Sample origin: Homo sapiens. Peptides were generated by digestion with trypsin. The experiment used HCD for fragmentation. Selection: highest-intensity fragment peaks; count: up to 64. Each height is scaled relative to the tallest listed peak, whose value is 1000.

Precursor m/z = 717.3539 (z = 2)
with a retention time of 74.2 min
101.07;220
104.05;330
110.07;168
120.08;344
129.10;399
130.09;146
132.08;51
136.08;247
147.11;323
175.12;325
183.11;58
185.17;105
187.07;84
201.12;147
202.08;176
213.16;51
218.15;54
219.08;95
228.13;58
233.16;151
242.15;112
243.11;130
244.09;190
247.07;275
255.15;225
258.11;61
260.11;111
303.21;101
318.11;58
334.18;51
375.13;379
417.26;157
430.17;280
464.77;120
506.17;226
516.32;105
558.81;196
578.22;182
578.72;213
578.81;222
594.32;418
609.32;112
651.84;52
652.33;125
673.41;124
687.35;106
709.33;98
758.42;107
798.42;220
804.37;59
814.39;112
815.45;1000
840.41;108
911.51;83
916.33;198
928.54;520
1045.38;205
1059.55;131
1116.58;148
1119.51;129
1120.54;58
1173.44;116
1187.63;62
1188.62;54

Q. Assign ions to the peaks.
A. 815.45 = y7+, 928.54 = y8+, 594.32 = y11++, 129.10 = y1-H2O+, 375.13 = b4+, 104.05 = immonium M, 147.11 = y1+, 247.07 = b2+, 506.17 = b5+, 798.42 = y7-NH3+, 101.07 = immonium Q, 558.81 = y10++, 244.09 = int DAG, 417.26 = y3+, 1116.58 = y10+, 130.09 = y1-NH3+, 243.11 = int NQ, 464.77 = y8++, 260.11 = int AGM, 758.42 = y6+, 516.32 = y4+, 303.21 = y2+, 219.08 = a2+, 187.07 = int DA, 911.51 = y8-NH3+, 1187.63 = y11+, 228.13 = int QV, 318.11 = b3+, 651.84 = y12++

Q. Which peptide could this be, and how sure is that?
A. MDAGMIGNQVNRK (very strong)

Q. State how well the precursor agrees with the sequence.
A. The expected m/z is 717.3530, making the error +1.2 ppm.

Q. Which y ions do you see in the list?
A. y1, y2, y3, y4, y6, y7, y8, y10, y11 and y12.